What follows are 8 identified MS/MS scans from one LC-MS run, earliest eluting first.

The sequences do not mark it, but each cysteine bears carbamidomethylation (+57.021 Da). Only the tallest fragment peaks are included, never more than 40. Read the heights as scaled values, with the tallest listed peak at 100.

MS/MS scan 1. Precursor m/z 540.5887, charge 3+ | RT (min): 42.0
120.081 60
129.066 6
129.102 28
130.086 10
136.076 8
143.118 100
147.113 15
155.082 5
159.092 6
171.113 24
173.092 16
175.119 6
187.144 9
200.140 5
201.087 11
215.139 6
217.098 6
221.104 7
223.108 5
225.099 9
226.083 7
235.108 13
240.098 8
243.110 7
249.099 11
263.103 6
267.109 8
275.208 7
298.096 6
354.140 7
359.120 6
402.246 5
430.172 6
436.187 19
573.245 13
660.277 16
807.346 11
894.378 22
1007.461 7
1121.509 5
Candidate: GIAEQNLSFSHCEK - almost certain, 99%
Organism: Treponema denticola
Fragment ions:
120.081: immonium F
129.102: y1-H2O
130.086: y1-NH3
143.118: a2
147.113: y1
171.113: b2
173.092: int AE-CO
201.087: int AE
217.098: int SF-H2O
225.099: int SH
235.108: int SF
243.110: int QN
298.096: int HC
436.187: y3
573.245: y4
660.277: y5
807.346: y6
894.378: y7
1007.461: y8
1121.509: y9

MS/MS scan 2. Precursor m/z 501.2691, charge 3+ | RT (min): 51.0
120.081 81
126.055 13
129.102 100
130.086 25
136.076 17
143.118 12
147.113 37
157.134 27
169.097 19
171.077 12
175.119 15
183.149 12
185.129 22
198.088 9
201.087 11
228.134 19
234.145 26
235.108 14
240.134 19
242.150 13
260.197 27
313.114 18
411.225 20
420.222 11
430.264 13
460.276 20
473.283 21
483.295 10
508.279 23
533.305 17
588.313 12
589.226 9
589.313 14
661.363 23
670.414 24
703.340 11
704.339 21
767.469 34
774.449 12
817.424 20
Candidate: QSDFEKPPIAEIK - highly likely, 90%
Organism: Treponema denticola
Fragment ions:
120.081: immonium F
129.102: y1-H2O
130.086: y1-NH3
147.113: y1
198.088: b2-H2O
260.197: y2
313.114: b3-H2O
411.225: int PIAE
460.276: y4
508.279: int PPIAE
589.226: b5-H2O
670.414: y6
767.469: y7

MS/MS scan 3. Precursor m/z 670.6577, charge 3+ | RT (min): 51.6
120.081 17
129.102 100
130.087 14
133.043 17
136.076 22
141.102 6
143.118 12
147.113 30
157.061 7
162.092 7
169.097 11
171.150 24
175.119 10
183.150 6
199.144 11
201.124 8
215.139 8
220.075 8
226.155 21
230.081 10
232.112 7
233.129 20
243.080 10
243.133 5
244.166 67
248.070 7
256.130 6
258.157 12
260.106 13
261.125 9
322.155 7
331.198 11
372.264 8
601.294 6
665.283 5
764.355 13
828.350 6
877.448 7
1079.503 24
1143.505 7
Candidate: VCSSCGQSFHIEFVKPK - highly likely, 90%
Organism: Treponema denticola
Fragment ions:
120.081: immonium F
129.102: y1-H2O
130.087: y1-NH3
133.043: immonium C(cam)
147.113: y1
226.155: y2-H2O
232.112: a2
244.166: y2
260.106: b2
372.264: y3

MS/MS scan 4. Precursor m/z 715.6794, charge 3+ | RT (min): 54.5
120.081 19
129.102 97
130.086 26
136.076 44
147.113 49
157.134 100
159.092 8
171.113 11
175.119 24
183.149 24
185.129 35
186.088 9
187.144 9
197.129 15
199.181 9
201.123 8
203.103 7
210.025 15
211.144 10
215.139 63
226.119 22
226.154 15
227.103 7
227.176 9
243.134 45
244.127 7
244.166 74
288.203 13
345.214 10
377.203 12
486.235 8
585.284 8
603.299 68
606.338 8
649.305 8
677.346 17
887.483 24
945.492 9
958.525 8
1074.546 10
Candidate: LPPQYYM[+15.9949]YDAPLSEEGKK - highly likely, 90%
Organism: Treponema denticola
Fragment ions:
129.102: y1-H2O
130.086: y1-NH3
136.076: immonium Y
147.113: y1
183.149: a2
211.144: b2
486.235: int PPQY
677.346: y6
887.483: y8
958.525: y9

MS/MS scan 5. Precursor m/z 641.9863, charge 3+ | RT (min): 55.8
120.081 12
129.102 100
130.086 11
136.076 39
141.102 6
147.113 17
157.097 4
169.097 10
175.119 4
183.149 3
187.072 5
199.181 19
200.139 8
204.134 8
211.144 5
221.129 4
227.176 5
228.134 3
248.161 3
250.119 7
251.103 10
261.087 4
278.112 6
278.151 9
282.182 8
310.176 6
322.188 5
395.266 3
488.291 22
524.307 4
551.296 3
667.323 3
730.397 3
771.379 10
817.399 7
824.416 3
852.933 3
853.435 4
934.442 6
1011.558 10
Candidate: IINYSPTSSHADFSSLGK - highly likely, 90%
Organism: Treponema denticola
Fragment ions:
120.081: immonium F
129.102: y1-H2O
130.086: y1-NH3
136.076: immonium Y
147.113: y1
199.181: a2
204.134: y2
227.176: b2
667.323: y13(2+)
824.416: y8

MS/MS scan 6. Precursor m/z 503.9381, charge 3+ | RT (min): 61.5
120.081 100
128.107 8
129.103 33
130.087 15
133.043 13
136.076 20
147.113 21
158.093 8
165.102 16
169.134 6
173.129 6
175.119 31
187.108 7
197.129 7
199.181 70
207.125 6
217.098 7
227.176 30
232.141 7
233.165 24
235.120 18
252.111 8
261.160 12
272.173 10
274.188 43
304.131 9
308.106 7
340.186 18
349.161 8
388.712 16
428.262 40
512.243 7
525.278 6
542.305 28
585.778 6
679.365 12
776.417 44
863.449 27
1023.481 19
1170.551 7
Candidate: LLIFCSPHNPVGR - almost certain, 99%
Organism: Treponema denticola
Fragment ions:
120.081: immonium F
133.043: immonium C(cam)
158.093: y1-NH3
169.134: int PV-CO
175.119: y1
197.129: int PV
199.181: a2
207.125: int PH-CO
227.176: b2
232.141: y2
233.165: int IF-CO
235.120: int PH
252.111: int HN
261.160: int IF
308.106: int FC
340.186: y6(2+)
349.161: int PHN
388.712: y7(2+)
428.262: y4
512.243: y9(2+)
525.278: y5-NH3
542.305: y5
585.778: y10(2+)
679.365: y6
776.417: y7
863.449: y8
1023.481: y9
1170.551: y10

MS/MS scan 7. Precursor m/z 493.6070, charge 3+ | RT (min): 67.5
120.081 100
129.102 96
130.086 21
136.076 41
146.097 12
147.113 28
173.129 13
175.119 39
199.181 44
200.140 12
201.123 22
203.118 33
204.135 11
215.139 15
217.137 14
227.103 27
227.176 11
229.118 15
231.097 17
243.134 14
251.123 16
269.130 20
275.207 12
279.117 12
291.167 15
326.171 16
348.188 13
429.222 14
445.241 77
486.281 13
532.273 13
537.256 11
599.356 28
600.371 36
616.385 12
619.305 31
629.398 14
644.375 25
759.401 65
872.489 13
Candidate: KFLLNLMSSPGSGK - almost certain, 99%
Organism: Treponema denticola
Fragment ions:
120.081: immonium F
129.102: y1-H2O
130.086: y1-NH3
147.113: y1
204.135: y2
291.167: y3
348.188: y4
445.241: y5
532.273: y6
599.356: b5-NH3
616.385: b5
619.305: y7

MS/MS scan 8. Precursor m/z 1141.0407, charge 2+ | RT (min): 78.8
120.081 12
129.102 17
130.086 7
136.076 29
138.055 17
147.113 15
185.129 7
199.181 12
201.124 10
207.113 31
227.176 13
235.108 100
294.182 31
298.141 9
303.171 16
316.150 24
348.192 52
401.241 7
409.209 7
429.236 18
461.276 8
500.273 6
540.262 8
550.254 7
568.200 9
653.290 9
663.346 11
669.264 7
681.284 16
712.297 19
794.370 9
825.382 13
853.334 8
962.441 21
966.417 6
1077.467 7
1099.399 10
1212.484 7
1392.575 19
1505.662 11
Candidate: YAILSDILGEEDHLGDMDFK - almost certain, 99%
Organism: Treponema denticola
Fragment ions:
120.081: immonium F
129.102: y1-H2O
130.086: y1-NH3
136.076: immonium Y
147.113: y1
185.129: int AI
199.181: int IL-CO
201.124: int LS
207.113: a2
227.176: int IL
235.108: b2
294.182: y2
298.141: int LSD-H2O
316.150: int LSD
348.192: b3
409.209: y3
429.236: int ILSD
461.276: b4
712.297: y6
825.382: y7
962.441: y8
1077.467: y9
1392.575: y12
1505.662: y13

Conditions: Source species: Treponema denticola ATCC 35405. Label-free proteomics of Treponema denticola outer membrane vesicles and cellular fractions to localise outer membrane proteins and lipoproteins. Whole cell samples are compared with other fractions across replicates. Conditions of this sample: strain: ATCC 35405. Protein cleavage by trypsin. Acquired on Q Exactive with HCD.